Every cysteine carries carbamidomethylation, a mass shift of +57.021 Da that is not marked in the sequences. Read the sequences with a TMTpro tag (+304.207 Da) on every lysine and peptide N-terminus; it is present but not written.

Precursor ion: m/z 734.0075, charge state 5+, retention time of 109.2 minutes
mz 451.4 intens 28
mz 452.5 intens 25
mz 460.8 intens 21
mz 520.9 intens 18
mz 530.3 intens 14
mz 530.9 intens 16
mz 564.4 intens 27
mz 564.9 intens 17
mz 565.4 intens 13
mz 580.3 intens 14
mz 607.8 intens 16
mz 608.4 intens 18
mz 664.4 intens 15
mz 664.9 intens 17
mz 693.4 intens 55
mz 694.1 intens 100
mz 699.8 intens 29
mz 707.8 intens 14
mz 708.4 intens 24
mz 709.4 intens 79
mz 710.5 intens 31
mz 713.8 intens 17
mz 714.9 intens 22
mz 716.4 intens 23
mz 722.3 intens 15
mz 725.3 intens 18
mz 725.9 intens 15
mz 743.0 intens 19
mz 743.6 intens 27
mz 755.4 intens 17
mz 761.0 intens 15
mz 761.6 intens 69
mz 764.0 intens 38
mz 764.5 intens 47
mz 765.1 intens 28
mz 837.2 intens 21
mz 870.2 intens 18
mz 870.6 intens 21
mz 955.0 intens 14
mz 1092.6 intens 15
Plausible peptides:
#1 EAGFPPGVVNIVPGFGPTVGAAISSHPQINK (confidence 0.90)
Modifications: only the fixed ones
Molecular formula: C156[13C]14H267N39[15N]4O46
Monoisotopic mass: 3665.0226 Da
Precursor mass error: -5.9 ppm
Share of listed intensity explained: 40%
Bond coverage: 10 of 30
Protein match: Retinaldehyde dehydrogenase 3 (ALDH1A3, P47895)
Position in protein: 222-252
Protein's organism: Homo sapiens
Identified fragments: y1 451.4 | y6^2+ 520.9 | y7^2+ 564.4 | y8^2+ 607.8 | y9^2+ 664.4 | y12^2+ 764.0 | y20^3+ 761.6 | y22^3+ 837.2 | y23^3+ 870.2 | b4 709.4 | b11^2+ 693.4 | b4 isotope 710.5

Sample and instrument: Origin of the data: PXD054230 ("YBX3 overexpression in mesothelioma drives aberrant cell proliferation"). Sample source (organism): Homo sapiens. Sample conditions: material: cultured cells; mixed conditions: mesothelioma patient-derived cell lines 7T, 8T, 13T and healthy primary control cells. The peptides come from proteins digested with trypsin. Instrument: Orbitrap Fusion Lumos, CID. Fragments were measured at unit resolution, so match them within 0.5 m/z.